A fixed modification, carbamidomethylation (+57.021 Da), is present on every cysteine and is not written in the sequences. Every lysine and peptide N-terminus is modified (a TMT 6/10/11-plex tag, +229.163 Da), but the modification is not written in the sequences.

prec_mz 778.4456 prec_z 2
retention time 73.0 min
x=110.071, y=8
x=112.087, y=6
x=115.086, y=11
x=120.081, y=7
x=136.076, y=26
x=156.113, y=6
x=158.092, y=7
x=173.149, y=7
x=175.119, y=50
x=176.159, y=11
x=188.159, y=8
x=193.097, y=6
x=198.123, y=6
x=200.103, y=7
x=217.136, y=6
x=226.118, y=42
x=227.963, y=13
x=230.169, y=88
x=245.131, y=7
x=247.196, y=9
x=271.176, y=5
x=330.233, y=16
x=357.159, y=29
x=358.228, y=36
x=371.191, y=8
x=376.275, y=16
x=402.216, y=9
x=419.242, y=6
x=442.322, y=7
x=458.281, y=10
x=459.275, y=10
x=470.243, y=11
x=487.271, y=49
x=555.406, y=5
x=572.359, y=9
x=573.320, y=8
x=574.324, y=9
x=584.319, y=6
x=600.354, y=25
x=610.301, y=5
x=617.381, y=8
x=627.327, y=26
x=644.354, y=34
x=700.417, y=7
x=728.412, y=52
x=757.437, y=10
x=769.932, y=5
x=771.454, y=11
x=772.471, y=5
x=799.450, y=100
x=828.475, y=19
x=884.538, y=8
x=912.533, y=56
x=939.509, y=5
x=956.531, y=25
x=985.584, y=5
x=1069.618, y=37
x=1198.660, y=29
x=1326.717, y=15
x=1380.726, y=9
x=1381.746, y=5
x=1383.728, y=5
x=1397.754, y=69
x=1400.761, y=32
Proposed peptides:
1. QELQAIPQMLR	99%
Elemental formula: C65[13C]4H119N18[15N]O19S
Precursor mass error: +0.7 ppm
Observed mass: 1554.877 Da
Order not fixed by the main ion series: P7-Q8, M9-L10
Peak assignments:
799.450	b5
230.169	cleaved tag
912.533	b6
728.412	b4
175.119	y1
487.271	b2
226.118	PQ internal
1069.618	y9
358.228	b1
644.354	y5
357.159	PQM internal
1198.660	y10
627.327	y5-NH3
956.531	y8
600.354	b3
828.475	y7
330.233	a1
771.454	a5
470.243	b2-NH3
459.275	a2
757.437	y6
402.216	y3-NH3
572.359	a3
884.538	a6
371.191	ELQ internal
700.417	a4
158.092	y1-NH3
200.103	QA internal
245.131	ML internal
419.242	y3
217.136	ML-CO internal
112.087	imm(R-NH3)
198.123	PQ-CO internal
769.932	parent-NH3++
271.176	y2-NH3
939.509	y8-NH3

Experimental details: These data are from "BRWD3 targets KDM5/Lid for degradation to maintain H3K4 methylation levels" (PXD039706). Sample: Drosophila melanogaster. Conditions of this sample: material: embryos; time: 18-24 h after egg laying; extract: anti-HA immunoprecipitation; mixed conditions: BRWD3-HA IP and Oregon-R control IP, 3 replicates each. Protease: trypsin. The spectra come from Orbitrap Fusion, and fragmentation was by HCD.